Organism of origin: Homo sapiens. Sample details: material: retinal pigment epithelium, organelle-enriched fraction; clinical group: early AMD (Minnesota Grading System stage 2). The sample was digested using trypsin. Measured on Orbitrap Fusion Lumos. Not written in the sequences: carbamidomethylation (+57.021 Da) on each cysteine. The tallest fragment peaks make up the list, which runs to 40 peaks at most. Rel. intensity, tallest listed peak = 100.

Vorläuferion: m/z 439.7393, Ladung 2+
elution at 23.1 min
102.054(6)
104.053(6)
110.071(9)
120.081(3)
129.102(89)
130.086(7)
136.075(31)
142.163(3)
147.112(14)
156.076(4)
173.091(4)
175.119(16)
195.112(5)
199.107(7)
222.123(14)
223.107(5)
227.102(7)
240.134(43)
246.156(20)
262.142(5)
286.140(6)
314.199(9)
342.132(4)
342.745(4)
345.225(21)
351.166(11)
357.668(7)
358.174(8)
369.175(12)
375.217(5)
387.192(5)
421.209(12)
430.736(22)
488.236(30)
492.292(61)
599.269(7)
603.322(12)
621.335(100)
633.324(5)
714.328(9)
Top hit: EKEFVAR
Est. probability: 0.99
Other candidates: none close
PTMs: none | Molecular formula: C39H63N11O12 | Theoretical neutral mass: 877.4658 Da | Error: -2.0 ppm | Bond coverage: 6 of 6 | Species: Homo sapiens
Marked peaks: 102.054 is a1, 120.081 is immonium F, 175.119 is y1, 240.134 is b2-18, 246.156 is y2, 345.225 is y3, 369.175 is b3-18, 375.217 is y6^2, 430.736 is prec-18^2, 492.292 is y4, 603.322 is y5-18, 621.335 is y5, 633.324 is b5